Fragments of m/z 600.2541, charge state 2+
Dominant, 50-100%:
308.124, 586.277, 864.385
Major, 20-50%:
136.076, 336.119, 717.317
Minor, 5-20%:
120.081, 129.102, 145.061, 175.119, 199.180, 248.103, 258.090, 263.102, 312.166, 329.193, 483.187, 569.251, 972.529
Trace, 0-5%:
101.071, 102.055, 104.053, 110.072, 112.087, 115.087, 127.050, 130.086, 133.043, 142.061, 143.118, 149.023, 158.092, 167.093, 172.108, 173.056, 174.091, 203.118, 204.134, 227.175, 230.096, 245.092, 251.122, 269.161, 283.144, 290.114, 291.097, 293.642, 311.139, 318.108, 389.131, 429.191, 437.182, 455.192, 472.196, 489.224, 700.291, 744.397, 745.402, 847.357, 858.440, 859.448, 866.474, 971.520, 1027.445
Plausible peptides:
#1 (+57.02)-DYFMPC(+57.02)PGR [60%]
#2 D(+57.02)YFMPC(+57.02)PGR [25%]
Protein match: Hemopexin (HPX, P02790)
Protein's organism: Homo sapiens
Ions assigned, taking the likeliest candidate:
a(2): 308.124
y(5): 586.277
y(7): 864.385
b(2): 336.119
imm. Y: 136.076
y(6): 717.317
imm. F: 120.081
y(3)-17: 312.166
y(3): 329.193
b(3): 483.187
y(1): 175.119
a(1): 145.061
int PC(+57.02): 258.090
y(5)-17: 569.251
y(5)^2: 293.642
y(4): 489.224
int PC(+57.02)-28: 230.096
b(2)-18: 318.108
imm. M: 104.053
y(4)-17: 472.196
imm. C(cam): 133.043
y(6)-17: 700.291
y(1)-17: 158.092
int YF-28: 283.144
int MPC(+57.02): 389.131
a(3): 455.192
imm. R-17: 112.087
y(8): 1027.445
int YF: 311.139
b(1): 173.056
y(7)-17: 847.357

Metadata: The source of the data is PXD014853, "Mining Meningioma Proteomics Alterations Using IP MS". In terms of species, the sample is from Homo sapiens. Sample details: material: brain tumor tissue lysate; treatment: immunoprecipitation with anti-ANXA2 antibody; extract: ANXA2 immunoprecipitate, SDS-PAGE separated. Proteolytic enzyme: trypsin. How were the spectra acquired? On Q Exactive, using HCD.